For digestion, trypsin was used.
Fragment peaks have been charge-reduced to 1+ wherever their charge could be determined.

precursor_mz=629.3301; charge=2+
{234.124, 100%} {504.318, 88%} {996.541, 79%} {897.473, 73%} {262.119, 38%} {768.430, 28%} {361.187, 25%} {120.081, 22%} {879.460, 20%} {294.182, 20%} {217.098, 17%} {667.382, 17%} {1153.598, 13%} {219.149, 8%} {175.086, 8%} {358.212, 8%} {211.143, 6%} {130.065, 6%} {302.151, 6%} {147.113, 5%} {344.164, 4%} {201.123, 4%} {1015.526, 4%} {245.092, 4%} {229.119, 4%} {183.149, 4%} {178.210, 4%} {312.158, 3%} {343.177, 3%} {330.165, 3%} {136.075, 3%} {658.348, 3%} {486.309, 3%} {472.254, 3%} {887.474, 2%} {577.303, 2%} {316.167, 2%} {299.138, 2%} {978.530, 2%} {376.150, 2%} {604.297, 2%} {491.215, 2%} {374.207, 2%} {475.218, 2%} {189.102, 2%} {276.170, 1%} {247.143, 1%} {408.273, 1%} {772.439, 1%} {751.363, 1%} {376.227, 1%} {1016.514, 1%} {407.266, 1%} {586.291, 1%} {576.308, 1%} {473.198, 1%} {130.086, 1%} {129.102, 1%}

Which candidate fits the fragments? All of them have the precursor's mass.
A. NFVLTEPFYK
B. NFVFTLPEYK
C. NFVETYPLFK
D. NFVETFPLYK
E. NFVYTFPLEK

C (NFVETYPLFK). Ion matches (b and y): 5 for A, 5 for B, 10 for C, 7 for D and 5 for E.

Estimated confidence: 0.99
Peak annotations: 147.113 = y1 | 294.182 = y2 | 407.266 = y3 | 504.318 = y4 | 667.382 = y5 | 768.430 = y6 | 897.473 = y7 | 996.541 = y8 | 262.119 = b2 | 361.187 = b3 | 129.102 = y1-H2O | 130.086 = y1-NH3 | 276.170 = y2-H2O | 486.309 = y4-H2O | 879.460 = y7-H2O | 978.530 = y8-H2O | 245.092 = b2-NH3 | 343.177 = b3-H2O | 344.164 = b3-NH3 | 473.198 = b4-NH3 | 234.124 = a2 | 183.149 = internal PL-CO | 201.123 = internal VE-CO | 211.143 = internal PL | 219.149 = internal FV-CO | 229.119 = internal VE | 247.143 = internal FV | 312.158 = internal VET-H2O | 330.165 = internal VET | 358.212 = internal PLF | 374.207 = internal YPL | 491.215 = internal ETYP | 120.081 = immonium F | 136.075 = immonium Y